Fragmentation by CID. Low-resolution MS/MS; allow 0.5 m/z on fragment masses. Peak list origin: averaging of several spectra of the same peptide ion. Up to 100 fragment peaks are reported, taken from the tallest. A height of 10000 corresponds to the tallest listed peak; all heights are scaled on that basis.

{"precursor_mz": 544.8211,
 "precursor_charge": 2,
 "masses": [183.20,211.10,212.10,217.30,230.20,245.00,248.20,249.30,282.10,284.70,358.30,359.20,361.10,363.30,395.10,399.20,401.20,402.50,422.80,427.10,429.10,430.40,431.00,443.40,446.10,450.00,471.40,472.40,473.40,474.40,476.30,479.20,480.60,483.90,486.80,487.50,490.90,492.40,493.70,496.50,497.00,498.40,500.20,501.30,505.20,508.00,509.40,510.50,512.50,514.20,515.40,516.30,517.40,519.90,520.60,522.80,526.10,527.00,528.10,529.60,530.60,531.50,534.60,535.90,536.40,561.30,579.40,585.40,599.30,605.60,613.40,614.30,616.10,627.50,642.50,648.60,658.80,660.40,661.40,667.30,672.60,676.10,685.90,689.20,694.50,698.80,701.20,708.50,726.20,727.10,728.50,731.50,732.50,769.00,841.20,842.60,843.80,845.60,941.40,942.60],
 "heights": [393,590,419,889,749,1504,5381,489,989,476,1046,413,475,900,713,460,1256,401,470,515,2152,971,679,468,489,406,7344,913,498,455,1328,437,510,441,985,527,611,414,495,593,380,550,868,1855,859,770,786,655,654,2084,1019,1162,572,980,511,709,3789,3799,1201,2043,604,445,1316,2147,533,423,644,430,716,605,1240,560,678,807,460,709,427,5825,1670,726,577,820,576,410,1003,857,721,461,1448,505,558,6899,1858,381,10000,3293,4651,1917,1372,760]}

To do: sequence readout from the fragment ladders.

From precursor m/z 544.8211 and charge 2+, the neutral mass comes to 1087.628 Da.

Take water plus a proton (19.018) as the start and read the y series from the C-terminus:
y2 248.20: +229.18 = a mass that would fit D + N, or K/Q + T
y3 363.30: +115.10 = D
y4 476.30: +113.00 = L/I
y6 660.40: +184.10 = a mass that would fit A + L/I, or P + S
y7 731.50: +71.10 = A
y9 941.40: +209.90 = a mass that would fit L/I + P
Taking the last y ion from MH+ leaves 147.23 = F

b ions read from the N-terminal end; the starting point is a proton (1.007):
b2 245.00: +243.99 = a mass that would fit D + E, or F + P, or L/I + M, or M(+15.99) + P
b3 358.30: +113.30 = L/I
b4 429.10: +70.80 = A
b6 613.40: +184.30 = a mass that would fit A + L/I, or P + S
b7 726.20: +112.80 = L/I
b8 841.20: +115.00 = D
Spacing between the final b ion and MH+ minus water: 229.42 = a mass that would fit D + N, or K/Q + T

Between the cleavages of b 245.00 and y 941.40, by the precursor mass: 96.76 = P

Putting the steps together: FPLA[gap 184.30]LD[gap 229.18]. This is not a full sequence. I and L are not distinguished.

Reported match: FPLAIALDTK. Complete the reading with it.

The gap of 184.30 is IA, calculated 184.121.
The gap of 229.18 is TK, calculated 229.143.
Whole peptide: calculated 1087.628 Da, measured 1087.628.

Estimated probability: 0.99
Matched peaks:
b2	245.00
y2	248.20
b3	358.30
y3	363.30
a4	401.20
b4	429.10
y9^2+	471.40
y4	476.30
p-H2O^2+	535.90
b6	613.40
b6 13C	614.30
y6	660.40
y6 13C	661.40
b7	726.20
b7 13C	727.10
y7	731.50
y7 13C	732.50
b8	841.20
y9	941.40